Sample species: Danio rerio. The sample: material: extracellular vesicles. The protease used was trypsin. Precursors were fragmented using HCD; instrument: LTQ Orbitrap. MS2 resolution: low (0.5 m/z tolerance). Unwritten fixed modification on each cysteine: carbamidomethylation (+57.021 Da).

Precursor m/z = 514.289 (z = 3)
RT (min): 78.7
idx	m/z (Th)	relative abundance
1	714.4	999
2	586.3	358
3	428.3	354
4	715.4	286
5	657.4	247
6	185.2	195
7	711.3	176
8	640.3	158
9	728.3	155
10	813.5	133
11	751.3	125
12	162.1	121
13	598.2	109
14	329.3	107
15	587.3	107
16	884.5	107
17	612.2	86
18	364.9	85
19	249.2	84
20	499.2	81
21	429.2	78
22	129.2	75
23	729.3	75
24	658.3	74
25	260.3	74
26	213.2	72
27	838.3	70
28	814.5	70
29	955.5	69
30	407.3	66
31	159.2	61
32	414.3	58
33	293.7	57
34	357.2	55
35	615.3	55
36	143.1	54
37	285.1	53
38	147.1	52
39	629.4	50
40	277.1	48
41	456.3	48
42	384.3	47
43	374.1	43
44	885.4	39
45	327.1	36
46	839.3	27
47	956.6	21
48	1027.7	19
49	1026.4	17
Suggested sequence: VIGNMAAAVGAASPALK
Confidence: 0.98
Molecular formula: C67H117N19O20S; Monoisotopic mass: 1539.8443 Da; Cleavages seen: 7 of 16; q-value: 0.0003; Measured neutral mass: 1539.845 Da
Annotation:
129.2	y1-H2O
147.1	y1
185.2	a2
213.2	b2
260.3	y2
329.3	y7++ or b7++
364.9	b8++
384.3	b4
407.3	y9++
414.3	b9++
428.3	y4
429.2	y4 13C
586.3	y6 or b6
640.3	b7-NH3 or y7-NH3
657.4	y7 or b7
711.3	b8-NH3
714.4	y8
715.4	y8 13C
728.3	b8
729.3	b8 13C
813.5	y9
814.5	y9 13C
884.5	y10 or b10